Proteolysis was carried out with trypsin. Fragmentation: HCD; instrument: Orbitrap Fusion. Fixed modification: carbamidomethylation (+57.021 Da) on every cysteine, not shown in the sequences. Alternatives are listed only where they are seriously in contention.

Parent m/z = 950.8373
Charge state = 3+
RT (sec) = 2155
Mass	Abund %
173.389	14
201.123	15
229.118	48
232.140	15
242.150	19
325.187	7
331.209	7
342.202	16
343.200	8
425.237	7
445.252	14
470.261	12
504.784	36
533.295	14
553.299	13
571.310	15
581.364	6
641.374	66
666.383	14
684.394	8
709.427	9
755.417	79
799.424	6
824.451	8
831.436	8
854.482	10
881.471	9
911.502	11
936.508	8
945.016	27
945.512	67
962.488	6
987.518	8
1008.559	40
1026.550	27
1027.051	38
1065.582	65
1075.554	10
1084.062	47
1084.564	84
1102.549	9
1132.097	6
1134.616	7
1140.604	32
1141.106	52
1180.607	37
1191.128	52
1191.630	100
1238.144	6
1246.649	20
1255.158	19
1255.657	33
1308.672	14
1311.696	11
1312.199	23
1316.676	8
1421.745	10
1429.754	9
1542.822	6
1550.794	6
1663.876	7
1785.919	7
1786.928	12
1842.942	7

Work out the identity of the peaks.
* 232.14 = y2
* 331.21 = y3
* 445.25 = y4
* 641.37 = y6
* 755.42 = y7
* 854.48 = y8
* 911.50 = y9
* 1008.56 = y10
* 504.78 = y10++
* 1065.58 = y11
* 533.30 = y11++
* 1180.61 = y12
* 1308.67 = y13
* 1421.75 = y14
* 1550.79 = y15
* 1663.88 = y16
* 945.02 = y18++
* 1026.55 = y19++
* 1084.06 = y20++
* 1140.60 = y21++
* 1191.13 = y22++
* 1255.16 = y23++
* 1311.70 = y24++
* 229.12 = b2
* 342.20 = b3
* 470.26 = b4
* 571.31 = b5
* 684.39 = b6
* 799.42 = b7
* 962.49 = b8
* 1429.75 = b12
* 1785.92 = b15
* 1842.94 = b16
* 936.51 = y18-NH3++
* 1075.55 = y20-NH3++
* 1132.10 = y21-NH3++
* 1246.65 = y23-NH3++
* 553.30 = b5-H2O
* 666.38 = b6-H2O
* 201.12 = a2
* 242.15 = internal IQ
* 325.19 = internal IQT-H2O
* 343.20 = internal IQT
* 581.36 = internal PKLEL
* 709.43 = internal PKLELQ
* 1027.05 = y19++ isotope
* 1084.56 = y20++ isotope
* 1141.11 = y21++ isotope
* 1191.63 = y22++ isotope
* 1255.66 = y23++ isotope
* 1312.20 = y24++ isotope
* 1786.93 = b15 isotope

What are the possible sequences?
VEIQTIDYPKLELQDGPGVNPVNVGR
Probability: 99%

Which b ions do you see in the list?
b2, b3, b4, b5, b6, b7, b8, b12, b15 and b16.

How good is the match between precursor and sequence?
The theoretical value, m/z 950.8381, yields a relative error of -0.8 ppm.

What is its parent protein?
Glutathione-independent formaldehyde dehydrogenase (fdhA, A0A0D8FW21), residues 15 to 40.